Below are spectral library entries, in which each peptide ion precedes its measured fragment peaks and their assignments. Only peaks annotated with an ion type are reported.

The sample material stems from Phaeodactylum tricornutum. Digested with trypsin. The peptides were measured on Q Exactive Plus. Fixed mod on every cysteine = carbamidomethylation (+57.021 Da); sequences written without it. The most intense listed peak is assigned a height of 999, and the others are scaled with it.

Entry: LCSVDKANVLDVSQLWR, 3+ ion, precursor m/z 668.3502
m=903.465 i=999 [y7]
m=689.371 i=707 [y5]
m=1016.547 i=588 [y8]
m=788.438 i=556 [y6]
m=175.118 i=431 [y1]
m=159.091 i=379 [immonium W]
m=274.121 i=350 [b2]
m=1300.689 i=218 [y11]
m=1229.663 i=214 [y10]
m=169.096 i=208 [int SV-H2O]
m=888.416 i=196 [b8]
m=602.339 i=194 [y4]
m=244.129 i=183 [int DK]
m=187.107 i=171 [int SV]
m=361.196 i=166 [y2]
m=246.126 i=160 [a2]
m=474.282 i=150 [y3]
m=987.486 i=128 [b9]
m=216.097 i=126 [int SQ]
m=865.465 i=124 [y15(2+)]
m=159.111 i=120 [int SV-CO]
m=1115.621 i=111 [y9]
m=344.170 i=110 [y2-NH3]
Confidence: 99%